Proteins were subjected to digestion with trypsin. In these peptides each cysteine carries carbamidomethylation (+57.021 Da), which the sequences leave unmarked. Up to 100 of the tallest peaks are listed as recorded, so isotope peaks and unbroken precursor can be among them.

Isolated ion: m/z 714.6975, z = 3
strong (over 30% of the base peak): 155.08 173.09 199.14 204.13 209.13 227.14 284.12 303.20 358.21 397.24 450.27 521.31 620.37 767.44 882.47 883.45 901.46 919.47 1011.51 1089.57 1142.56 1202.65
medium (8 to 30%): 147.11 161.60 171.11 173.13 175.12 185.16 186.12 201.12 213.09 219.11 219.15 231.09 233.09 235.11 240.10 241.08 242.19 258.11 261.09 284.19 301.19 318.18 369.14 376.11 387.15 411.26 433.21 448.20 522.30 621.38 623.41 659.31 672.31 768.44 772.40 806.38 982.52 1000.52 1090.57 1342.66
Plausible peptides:
1. ATEEQLKTVMEN[+0.9840]FVAFVGK: 99%
Mods: deamidation on N12
Mass error: -0.4 ppm
Matched intensity: 62%
Cleavages seen: 14 of 18
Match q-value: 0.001
Residues the ladder does not order: A1-T2, E3-L6
Peak annotations:
y1	147.11
b2-H2O	155.08
internal VA	171.11
b2	173.09
internal TV-CO	173.13
y2-H2O	186.12
internal TV	201.12
y2	204.13
internal TE-H2O	213.09
internal AF	219.11
internal TE	231.09
internal ME-CO	233.09
internal EQ-H2O	240.10
internal LK	242.19
internal EQ	258.11
internal ME	261.09
b3-H2O	284.12
y3	303.20
internal FVA	318.18
internal EEQ-H2O	369.14
internal MEN[+0.9840]	376.11
internal EEQ	387.15
y4	450.27
y5	521.31
y5 13C	522.30
y6	620.37
y6 13C	621.38
b6	672.31
y7	767.44
y7 13C	768.44
y8	882.47
b8-H2O	883.45
b8	901.46
b9-H2O	982.52
b9	1000.52
y9	1011.51
y10	1142.56
y12	1342.66